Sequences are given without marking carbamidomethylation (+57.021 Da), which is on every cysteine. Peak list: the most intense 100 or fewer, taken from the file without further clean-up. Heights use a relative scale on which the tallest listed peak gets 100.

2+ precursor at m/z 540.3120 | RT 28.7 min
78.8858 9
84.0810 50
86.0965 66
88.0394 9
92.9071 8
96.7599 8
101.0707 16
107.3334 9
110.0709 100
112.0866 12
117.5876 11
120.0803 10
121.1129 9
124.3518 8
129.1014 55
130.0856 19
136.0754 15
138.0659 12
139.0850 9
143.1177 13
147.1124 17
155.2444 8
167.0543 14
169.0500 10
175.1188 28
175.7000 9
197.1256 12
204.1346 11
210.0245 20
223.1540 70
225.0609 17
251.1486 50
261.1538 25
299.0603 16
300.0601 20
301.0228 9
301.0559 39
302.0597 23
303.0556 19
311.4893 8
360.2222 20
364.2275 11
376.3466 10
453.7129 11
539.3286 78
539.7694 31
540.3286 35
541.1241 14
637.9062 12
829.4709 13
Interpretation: HIILQDVGGK
Posterior probability: 0.99
Other contenders: none in contention
Elemental formula: C48H82N14O14
Precursor error: -3.7 ppm
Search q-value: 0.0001
Protein: Molybdopterin-synthase adenylyltransferase (moeB, A0A0K2GDY5)
Measured neutral mass: 1078.609 Da
Order not shown by the fragments: H1-I2, L4-D6
Ion assignments: y1+ at 147.11 | y2+ at 204.13 | y3+ at 261.15 | y4+ at 360.22 | y8+ at 829.47 | b2+ at 251.15 | b3+ at 364.23 | y1-H2O+ at 129.10 | y1-NH3+ at 130.09 | a2+ at 223.15 | imm(K-NH3) at 84.08 | imm(L/I) at 86.10 | imm(D) at 88.04 | imm(Q) at 101.07 | imm(H) at 110.07

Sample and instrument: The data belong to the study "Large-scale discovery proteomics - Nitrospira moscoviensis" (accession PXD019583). The sample material stems from Nitrospira moscoviensis. Experimental condition: run type: fraction series; strain: M-1; genome: NZ_CP011801.1; material: cells; medium: NOB mineral salts medium with nitrite; setting: membrane bioreactor, steady state; extract: soluble protein fraction, high pH reversed-phase fractionated; fraction: high pH fraction 4. Digested with trypsin. Instrument | Q Exactive.